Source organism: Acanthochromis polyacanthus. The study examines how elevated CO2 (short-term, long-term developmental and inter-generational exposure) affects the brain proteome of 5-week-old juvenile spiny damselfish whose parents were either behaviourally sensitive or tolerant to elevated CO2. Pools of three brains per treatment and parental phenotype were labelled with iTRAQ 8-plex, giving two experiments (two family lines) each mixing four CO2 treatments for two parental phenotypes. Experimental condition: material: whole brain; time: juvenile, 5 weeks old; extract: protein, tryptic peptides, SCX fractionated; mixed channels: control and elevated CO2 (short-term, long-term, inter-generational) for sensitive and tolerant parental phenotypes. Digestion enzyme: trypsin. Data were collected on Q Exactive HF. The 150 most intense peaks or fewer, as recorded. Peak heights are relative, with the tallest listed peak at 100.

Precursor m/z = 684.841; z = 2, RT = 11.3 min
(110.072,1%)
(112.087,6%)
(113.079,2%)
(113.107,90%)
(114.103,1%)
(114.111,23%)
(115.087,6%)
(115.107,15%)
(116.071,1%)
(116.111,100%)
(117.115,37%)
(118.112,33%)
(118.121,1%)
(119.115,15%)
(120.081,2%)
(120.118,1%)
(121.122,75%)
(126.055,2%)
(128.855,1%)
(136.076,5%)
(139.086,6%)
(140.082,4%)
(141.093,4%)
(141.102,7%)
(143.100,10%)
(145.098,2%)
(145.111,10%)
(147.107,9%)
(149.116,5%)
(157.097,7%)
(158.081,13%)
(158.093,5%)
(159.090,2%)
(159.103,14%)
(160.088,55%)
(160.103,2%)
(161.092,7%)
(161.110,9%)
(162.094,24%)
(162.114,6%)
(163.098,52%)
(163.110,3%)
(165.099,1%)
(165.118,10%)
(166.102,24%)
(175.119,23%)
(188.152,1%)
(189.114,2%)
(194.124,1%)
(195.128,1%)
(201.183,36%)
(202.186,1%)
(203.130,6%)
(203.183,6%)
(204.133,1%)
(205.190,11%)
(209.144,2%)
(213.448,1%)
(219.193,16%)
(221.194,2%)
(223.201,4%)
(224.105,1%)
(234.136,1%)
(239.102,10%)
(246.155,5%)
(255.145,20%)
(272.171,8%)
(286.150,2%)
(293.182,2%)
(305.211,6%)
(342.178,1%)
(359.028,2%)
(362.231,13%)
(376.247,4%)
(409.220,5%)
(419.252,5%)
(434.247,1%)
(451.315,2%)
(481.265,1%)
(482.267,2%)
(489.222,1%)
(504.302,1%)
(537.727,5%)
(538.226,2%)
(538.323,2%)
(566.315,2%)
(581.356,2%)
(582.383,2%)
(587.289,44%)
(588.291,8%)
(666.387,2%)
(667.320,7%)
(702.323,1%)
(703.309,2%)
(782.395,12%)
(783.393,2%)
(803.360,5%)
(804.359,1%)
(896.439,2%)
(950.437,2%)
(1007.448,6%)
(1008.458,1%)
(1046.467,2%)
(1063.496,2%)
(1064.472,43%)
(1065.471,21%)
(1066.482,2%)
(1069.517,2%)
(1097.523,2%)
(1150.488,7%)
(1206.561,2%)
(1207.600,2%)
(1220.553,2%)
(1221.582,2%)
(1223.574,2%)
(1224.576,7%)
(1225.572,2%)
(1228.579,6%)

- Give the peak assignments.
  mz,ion
175.119,y1
272.171,y2
587.289,y7
702.323,y8
803.360,y9
950.437,y10
1007.448,y11
362.231,b1
419.252,b2
566.315,b3
782.395,b5
896.439,b7
1097.523,b10
158.093,y1-17
255.145,y2-17
342.178,y3-17
538.323,a3
1069.517,a10
112.087,immonium R-17
305.211,whole tag
113.107,reporter ion
114.103,reporter ion
114.111,reporter ion
115.107,reporter ion
116.111,reporter ion
117.115,reporter ion
118.112,reporter ion
118.121,reporter ion
119.115,reporter ion
120.118,reporter ion
121.122,reporter ion
588.291,y7 iso1
783.393,b5 iso1
804.359,y9 iso1
1008.458,y11 iso1

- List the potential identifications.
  {"(+304.21)-GGFTDGGGGSPR": 0.99}

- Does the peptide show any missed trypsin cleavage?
  There are none.